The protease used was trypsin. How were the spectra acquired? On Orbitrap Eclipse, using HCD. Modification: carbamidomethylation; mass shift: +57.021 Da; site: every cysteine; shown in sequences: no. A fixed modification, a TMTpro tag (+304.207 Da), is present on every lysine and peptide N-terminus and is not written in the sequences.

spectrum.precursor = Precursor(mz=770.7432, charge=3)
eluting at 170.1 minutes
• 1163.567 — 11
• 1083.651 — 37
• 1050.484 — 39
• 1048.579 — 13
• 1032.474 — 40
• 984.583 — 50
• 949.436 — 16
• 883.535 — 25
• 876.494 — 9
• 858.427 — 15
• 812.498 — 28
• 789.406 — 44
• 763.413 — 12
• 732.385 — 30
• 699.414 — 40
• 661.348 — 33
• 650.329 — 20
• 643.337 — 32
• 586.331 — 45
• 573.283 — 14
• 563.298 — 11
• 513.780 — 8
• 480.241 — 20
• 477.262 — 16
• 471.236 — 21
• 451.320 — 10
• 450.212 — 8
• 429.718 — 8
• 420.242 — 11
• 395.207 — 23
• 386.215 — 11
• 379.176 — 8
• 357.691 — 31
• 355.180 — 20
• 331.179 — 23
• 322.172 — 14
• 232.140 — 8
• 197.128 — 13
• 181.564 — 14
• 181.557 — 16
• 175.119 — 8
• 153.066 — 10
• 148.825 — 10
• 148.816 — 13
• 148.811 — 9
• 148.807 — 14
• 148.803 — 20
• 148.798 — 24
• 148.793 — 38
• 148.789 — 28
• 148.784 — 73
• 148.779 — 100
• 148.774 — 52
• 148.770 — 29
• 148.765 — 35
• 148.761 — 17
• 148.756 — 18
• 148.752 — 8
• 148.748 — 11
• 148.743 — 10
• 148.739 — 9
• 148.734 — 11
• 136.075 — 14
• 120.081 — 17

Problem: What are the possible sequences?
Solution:
  DGPSAGCTIVTALLSLAM[Oxidation]GR 99%

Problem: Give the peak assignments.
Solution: y1 (175.119), y2 (232.140), y3 (379.176), y4-CH4SO (386.215), b1 (420.242), y4 (450.212), b2 (477.262), y5 (563.298), y6-CH4SO (586.331), b4-H2O (643.337), y6 (650.329), b4 (661.348), y7-CH4SO (699.414), b5 (732.385), y7 (763.413), b6 (789.406), y8-CH4SO (812.498), y8 (876.494), y9-CH4SO (883.535), b7 (949.436), y10-CH4SO (984.583), b8-H2O (1032.474), y10 (1048.579), b8 (1050.484), y11-CH4SO (1083.651), b9 (1163.567)

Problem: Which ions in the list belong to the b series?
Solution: b1, b2, b4, b5, b6, b7, b8 and b9.

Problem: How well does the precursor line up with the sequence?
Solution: Since the calculated m/z is 770.7421, the error works out to +1.5 ppm.